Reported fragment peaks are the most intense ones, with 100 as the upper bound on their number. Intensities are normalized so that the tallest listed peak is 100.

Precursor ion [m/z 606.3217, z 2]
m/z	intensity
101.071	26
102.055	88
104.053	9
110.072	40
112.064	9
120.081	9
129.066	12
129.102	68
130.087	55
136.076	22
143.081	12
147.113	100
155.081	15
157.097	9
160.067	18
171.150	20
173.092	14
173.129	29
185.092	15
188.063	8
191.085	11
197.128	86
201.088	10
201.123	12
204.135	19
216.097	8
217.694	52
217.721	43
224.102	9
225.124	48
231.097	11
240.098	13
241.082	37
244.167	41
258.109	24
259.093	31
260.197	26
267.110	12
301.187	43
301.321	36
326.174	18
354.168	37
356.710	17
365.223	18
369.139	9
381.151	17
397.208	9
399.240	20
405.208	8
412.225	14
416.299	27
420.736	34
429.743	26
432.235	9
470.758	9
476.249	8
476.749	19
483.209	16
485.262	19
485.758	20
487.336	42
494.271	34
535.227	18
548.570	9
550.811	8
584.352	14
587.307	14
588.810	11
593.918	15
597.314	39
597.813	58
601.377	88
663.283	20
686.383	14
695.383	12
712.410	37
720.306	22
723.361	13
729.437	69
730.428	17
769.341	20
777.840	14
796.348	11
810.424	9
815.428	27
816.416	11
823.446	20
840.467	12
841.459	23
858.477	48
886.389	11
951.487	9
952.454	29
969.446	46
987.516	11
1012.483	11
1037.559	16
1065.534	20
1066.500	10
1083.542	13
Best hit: [Gln->pyro-Glu]-QLEEQNARLK
Confidence in the match: confident, 99%
Calculated mass: 1210.6306 Da
Error: -1.4 ppm
Share of listed intensity explained: 57%
Bonds covered: 9 of 9
Protein match: Dynactin subunit 1 (Dctn1, O08788)
Position in protein: 362-371
Protein's organism: Mus musculus
Interpreted peaks:
| m/z | ion |
|---|---|
| 147.113 | y1+ |
| 260.197 | y2+ |
| 416.299 | y3+ |
| 487.336 | y4+ |
| 601.377 | y5+ |
| 729.437 | y6+ |
| 365.223 | y6++ |
| 858.477 | y7+ |
| 429.743 | y7++ |
| 987.516 | y8+ |
| 494.271 | y8++ |
| 550.811 | y9++ |
| 225.124 | b2+ |
| 354.168 | b3+ |
| 483.209 | b4+ |
| 796.348 | b7+ |
| 952.454 | b8+ |
| 1065.534 | b9+ |
| 129.102 | y1-H2O+ |
| 130.087 | y1-NH3+ |
| 584.352 | y5-NH3+ |
| 712.410 | y6-NH3+ |
| 356.710 | y6-NH3++ |
| 840.467 | y7-H2O+ |
| 841.459 | y7-NH3+ |
| 420.736 | y7-H2O++ |
| 485.262 | y8-H2O++ |
| 485.758 | y8-NH3++ |
| 197.128 | a2+ |
| 326.174 | a3+ |
| 597.314 | precursor-H2O++ |
| 597.813 | precursor-NH3++ |
| 231.097 | internal EE-CO |
| 240.098 | internal EQ-H2O |
| 241.082 | internal EE-H2O |
| 258.109 | internal EQ |
| 259.093 | internal EE |
| 101.071 | imm Q |
| 102.055 | imm E |
Another precursor seems to contribute: HEGGPGQGPSVEGLNTPGK [z=3] - y2+ 204.135, b2+ 267.110, y3+ 301.187, b4+ 381.151, b6+ 535.227, b7+ 663.283, y7+ 686.383, b8+ 720.306, y8+ 815.428

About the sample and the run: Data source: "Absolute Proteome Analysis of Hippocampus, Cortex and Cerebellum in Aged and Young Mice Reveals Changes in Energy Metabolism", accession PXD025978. The sample material stems from Mus musculus. Recorded for this sample: strain: C57BL/10J; extract: SDS lysate, MED FASP LysC and trypsin digest. Proteolysis: trypsin. For these measurements the instrument was Q Exactive HF and fragmentation was done by HCD.